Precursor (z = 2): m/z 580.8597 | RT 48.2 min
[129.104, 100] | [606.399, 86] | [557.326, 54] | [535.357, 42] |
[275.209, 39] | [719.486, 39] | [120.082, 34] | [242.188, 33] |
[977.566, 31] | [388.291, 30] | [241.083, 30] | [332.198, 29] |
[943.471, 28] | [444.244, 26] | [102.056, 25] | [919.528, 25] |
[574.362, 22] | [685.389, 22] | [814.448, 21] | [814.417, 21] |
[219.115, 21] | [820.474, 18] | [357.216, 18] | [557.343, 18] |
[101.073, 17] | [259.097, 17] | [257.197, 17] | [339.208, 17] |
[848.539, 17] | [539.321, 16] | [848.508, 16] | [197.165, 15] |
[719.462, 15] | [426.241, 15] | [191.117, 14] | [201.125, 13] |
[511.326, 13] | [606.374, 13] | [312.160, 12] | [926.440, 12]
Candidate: KLVAIFNLSR, low, 60%
Neutral mass: 1159.705 Da
Peak labels:
m/z 120.082: immonium F
m/z 242.188: b2+
m/z 919.528: y8+
m/z 820.474: y7+

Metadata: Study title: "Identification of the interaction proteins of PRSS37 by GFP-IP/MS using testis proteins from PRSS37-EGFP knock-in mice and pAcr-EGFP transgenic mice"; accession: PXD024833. The sample analysed here came from Mus musculus. Conditions of this sample: material: testis; genotype: PRSS37-EGFP knock-in heterozygous; extract: anti-GFP immunoprecipitation. Digested with trypsin. Measurements were performed with TripleTOF 5600 as the instrument.